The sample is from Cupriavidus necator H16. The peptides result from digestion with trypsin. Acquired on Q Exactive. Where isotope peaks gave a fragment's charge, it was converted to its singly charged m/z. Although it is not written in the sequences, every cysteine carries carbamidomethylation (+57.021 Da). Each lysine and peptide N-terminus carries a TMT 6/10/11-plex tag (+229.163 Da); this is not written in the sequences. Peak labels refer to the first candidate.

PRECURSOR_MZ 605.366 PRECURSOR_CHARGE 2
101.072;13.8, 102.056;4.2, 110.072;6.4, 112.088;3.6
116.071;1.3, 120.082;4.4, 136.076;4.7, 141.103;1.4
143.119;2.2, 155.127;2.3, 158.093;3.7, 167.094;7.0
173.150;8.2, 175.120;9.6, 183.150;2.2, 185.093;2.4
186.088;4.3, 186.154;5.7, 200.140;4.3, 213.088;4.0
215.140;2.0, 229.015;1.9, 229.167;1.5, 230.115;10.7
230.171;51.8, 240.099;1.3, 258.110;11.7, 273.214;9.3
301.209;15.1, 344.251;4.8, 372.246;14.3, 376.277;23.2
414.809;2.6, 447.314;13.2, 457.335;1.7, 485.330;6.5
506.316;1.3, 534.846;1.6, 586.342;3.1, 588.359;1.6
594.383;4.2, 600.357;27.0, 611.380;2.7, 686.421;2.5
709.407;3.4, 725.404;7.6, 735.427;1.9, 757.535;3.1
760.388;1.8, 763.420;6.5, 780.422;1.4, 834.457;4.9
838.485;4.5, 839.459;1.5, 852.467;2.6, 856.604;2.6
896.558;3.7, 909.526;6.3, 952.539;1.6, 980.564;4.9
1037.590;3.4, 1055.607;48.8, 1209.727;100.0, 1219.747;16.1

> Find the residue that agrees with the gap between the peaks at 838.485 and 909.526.
The spacing of 71.041 matches alanine (A), whose residue mass is 71.037.

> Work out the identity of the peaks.
136.076,imm Y
230.171,tag ion
273.214,a1
301.209,b1
344.251,a2
372.246,b2
376.277,y1
447.314,y2
457.335,a3
485.330,b3
600.357,b4
725.404,y4
735.427,a5
763.420,b5
834.457,b6
838.485,y5
909.526,y6
1209.727,precursor

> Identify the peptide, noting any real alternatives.
AALDYAK
ID confidence: 0.99